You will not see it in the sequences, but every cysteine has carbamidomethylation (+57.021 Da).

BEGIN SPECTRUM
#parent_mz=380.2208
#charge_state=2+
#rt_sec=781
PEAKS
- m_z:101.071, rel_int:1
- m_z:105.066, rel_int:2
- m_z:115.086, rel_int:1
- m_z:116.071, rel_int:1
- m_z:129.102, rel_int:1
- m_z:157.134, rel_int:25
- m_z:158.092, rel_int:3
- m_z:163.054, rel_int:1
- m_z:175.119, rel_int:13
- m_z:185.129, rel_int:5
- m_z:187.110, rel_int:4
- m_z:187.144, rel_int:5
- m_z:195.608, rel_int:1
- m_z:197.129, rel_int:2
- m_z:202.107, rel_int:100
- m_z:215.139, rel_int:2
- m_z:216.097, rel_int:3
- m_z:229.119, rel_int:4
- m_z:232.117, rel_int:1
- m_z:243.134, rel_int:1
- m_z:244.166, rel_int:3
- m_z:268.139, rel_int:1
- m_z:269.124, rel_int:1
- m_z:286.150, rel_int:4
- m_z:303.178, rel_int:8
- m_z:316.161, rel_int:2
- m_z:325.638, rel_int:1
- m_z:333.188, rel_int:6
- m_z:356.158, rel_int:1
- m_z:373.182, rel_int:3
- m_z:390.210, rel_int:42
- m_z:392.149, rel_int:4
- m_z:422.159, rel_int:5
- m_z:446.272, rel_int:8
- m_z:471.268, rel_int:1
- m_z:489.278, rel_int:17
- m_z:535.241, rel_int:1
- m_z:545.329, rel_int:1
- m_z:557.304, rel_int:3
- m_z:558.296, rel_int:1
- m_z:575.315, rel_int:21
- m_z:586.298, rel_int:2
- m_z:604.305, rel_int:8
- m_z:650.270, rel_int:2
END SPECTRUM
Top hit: AIELGTR (confident)
Chemical formula: C32H58N10O11; Monoisotopic mass: 758.4287 Da; Mass error: -2.1 ppm; Bonds covered: 4 of 6; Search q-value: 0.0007; Precursor neutral mass: 758.427 Da; Order not fixed by the main ion series: A1-I2, G5-T6
Explained peaks: 157.134 -> a2, 158.092 -> y1-NH3, 175.119 -> y1, 185.129 -> b2, 316.161 -> y3-NH3, 333.188 -> y3, 446.272 -> y4, 557.304 -> y5-H2O, 575.315 -> y5

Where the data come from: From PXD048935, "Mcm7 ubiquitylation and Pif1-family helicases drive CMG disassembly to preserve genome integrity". The sample originates from Saccharomyces cerevisiae. The study asks which proteins partner with the F-box protein Dia2 of the SCF-Dia2 ubiquitin ligase in budding yeast, and which partners depend on the Dia2 TPR domain. Protein A-tagged Dia2 or Dia2∆TPR was immunoprecipitated from S-phase cell extracts. Controls were TAP tag alone and TAP-tagged Sld5 of the CMG helicase. Conditions of this sample: strain: W303 background; material: cell extract immunoprecipitate; time: mid S-phase; extract: IgG immunoprecipitation, gel lane cut into 40 slices. Cleaved with trypsin. The mass spectrometer was Orbitrap Exploris 480.